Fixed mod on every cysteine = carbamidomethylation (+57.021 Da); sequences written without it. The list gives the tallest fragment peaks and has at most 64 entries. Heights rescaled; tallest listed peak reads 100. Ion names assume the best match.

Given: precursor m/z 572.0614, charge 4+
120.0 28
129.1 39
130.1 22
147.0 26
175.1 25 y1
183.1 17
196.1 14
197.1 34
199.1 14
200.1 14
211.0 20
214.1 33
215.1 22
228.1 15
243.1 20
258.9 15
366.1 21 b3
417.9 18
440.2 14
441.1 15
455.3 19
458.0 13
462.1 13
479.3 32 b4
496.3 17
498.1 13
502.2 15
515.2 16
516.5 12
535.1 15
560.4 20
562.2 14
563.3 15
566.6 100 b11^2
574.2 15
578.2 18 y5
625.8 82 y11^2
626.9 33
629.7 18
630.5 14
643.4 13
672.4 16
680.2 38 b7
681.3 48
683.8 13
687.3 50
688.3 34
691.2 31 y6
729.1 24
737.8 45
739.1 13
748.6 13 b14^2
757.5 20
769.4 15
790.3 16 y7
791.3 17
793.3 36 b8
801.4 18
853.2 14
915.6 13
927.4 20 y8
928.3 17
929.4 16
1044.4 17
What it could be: {"DHLLGSGILEPLLHVLSNSDR": "very high"}
Modifications: none
Formula: C100H165N29O32
Monoisotopic mass: 2284.2175 Da
Mass error: -0.5 ppm
Matched intensity: 29%
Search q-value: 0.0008
From protein: Importin subunit alpha (Kap-alpha1, O76521)
Protein's organism: Drosophila melanogaster

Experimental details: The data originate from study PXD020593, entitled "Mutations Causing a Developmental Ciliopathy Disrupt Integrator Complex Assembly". Organisms in this study: Drosophila melanogaster and Homo sapiens. Proteins were cut into peptides with trypsin. For these measurements the instrument was Orbitrap Fusion. Expect fragment mass errors of up to 0.5 m/z.